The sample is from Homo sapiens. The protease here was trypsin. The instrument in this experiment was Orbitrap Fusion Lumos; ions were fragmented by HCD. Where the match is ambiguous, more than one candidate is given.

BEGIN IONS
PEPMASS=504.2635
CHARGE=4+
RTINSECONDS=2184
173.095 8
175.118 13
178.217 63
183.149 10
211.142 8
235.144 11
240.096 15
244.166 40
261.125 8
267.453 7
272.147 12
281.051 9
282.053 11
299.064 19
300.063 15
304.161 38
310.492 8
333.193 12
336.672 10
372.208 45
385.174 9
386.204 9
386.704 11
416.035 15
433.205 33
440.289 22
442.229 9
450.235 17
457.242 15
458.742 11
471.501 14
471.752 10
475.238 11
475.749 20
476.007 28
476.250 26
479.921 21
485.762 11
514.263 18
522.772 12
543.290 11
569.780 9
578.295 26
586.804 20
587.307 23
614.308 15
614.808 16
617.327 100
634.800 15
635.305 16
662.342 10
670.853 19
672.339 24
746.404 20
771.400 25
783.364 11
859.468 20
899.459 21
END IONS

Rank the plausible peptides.
RKEEEVQQQK(gg)LAEER, high

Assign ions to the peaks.
175.118 -> y1 | 304.161 -> y2 | 433.205 -> y3 | 617.327 -> y5 | 859.468 -> y6 | 543.290 -> b4 | 272.147 -> b4^2+ | 672.339 -> b5 | 336.672 -> b5^2+ | 771.400 -> b6 | 386.204 -> b6^2+ | 899.459 -> b7 | 450.235 -> b7^2+ | 514.263 -> b8^2+ | 578.295 -> b9^2+ | 569.780 -> b9-17^2+

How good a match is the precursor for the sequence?
Error in ppm: +0.5 (calculated m/z 504.2633).

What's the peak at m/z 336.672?
m/z 336.672: b5^2+, the first 5 residues (RKEEE), charge 2+.

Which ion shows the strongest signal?
m/z 617.327 is due to y5, that is, the last 5 residues (LAEER), charge 1+.

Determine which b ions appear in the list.
b4, b5, b6, b7, b8 and b9.